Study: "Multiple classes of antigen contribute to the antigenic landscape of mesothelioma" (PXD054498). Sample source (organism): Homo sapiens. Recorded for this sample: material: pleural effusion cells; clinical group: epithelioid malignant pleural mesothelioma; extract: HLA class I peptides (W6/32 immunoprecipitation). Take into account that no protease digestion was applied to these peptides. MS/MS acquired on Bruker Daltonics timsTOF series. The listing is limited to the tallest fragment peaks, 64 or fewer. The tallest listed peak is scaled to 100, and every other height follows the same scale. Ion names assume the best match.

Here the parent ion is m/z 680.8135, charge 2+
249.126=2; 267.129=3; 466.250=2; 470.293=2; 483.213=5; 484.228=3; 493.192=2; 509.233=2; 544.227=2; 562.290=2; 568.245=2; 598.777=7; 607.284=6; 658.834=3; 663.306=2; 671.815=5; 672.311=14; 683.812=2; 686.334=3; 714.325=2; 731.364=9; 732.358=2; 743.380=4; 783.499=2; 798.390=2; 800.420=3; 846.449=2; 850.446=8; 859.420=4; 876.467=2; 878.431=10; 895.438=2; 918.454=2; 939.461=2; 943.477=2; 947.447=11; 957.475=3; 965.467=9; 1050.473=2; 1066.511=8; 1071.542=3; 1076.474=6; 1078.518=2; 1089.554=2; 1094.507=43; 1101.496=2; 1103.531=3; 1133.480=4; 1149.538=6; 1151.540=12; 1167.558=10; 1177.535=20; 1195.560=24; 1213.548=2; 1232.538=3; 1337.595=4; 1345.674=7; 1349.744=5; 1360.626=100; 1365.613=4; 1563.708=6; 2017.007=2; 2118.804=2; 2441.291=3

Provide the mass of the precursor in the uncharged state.
Take the m/z, subtract 1.00728, multiply what remains by 2, and you get 1359.612 Da.

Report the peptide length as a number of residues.
Residues: 10.

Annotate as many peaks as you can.
1360.626: parent; 1094.507: b8; 1195.560: b9; 1177.535: b9-H2O; 672.311: parent-NH3^2; 947.447: b7-H2O; 878.431: b6; 1167.558: a9; 731.364: b5; 965.467: b7; 850.446: a6; 1066.511: a8; 483.213: y4; 671.815: parent-H2O^2; 1232.538: y9; 249.126: y2-H2O; 732.358: b5 isotope; 1101.496: y8

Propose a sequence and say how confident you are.
KMREWFSETF [confident]

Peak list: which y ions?
y4, y8 and y9.

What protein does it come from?
Apolipoprotein C-I (APOC1, P02654), residues 63 to 72.